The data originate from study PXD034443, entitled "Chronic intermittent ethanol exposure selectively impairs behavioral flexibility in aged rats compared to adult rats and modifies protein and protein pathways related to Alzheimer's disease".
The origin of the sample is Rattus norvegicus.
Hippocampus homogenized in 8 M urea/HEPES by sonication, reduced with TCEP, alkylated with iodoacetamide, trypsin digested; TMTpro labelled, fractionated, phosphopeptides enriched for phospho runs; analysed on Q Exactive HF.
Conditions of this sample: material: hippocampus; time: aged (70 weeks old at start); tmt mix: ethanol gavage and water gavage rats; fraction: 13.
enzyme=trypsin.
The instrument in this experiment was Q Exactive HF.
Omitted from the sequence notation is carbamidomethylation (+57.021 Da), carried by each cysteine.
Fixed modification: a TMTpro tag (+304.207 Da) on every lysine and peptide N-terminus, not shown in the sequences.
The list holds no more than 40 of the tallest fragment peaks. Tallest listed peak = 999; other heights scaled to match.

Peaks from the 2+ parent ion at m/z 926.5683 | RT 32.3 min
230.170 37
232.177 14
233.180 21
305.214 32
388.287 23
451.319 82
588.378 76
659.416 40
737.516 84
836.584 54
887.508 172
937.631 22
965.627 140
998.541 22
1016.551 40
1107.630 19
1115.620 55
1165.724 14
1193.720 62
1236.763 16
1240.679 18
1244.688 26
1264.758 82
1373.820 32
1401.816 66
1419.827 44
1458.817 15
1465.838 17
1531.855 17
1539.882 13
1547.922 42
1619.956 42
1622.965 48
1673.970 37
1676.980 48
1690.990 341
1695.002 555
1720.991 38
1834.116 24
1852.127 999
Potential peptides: {"KVEPMAHK": "99%"}
Modifications: only the fixed ones | Chemical formula: C65[13C]21H145N15[15N]6O20S | Calculated mass: 1851.1222 Da | Precursor error: -0.1 ppm | Matched intensity: 59% | Cleavages seen: 6 of 7 | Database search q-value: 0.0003 | Source protein: Erythrocyte membrane protein band 4.1-like 2 (Epb41l2, A0A0G2K162) | Position in protein: 769-776 | Protein's organism: Rattus norvegicus | Precursor neutral mass: 1851.122 Da | Residues the ladder does not order: P4-M5
Ion assignments:
p	1852.127
y5	887.508
b3	965.627
b1	737.516
y1	451.319
b6	1264.758
y2	588.378
b7	1401.816
b5	1193.720
y7	1115.620
b2	836.584
y6	1016.551
y3	659.416
whole tag	305.214
a7	1373.820
a3	937.631
y6-H2O	998.541
a6	1236.763
a5	1165.724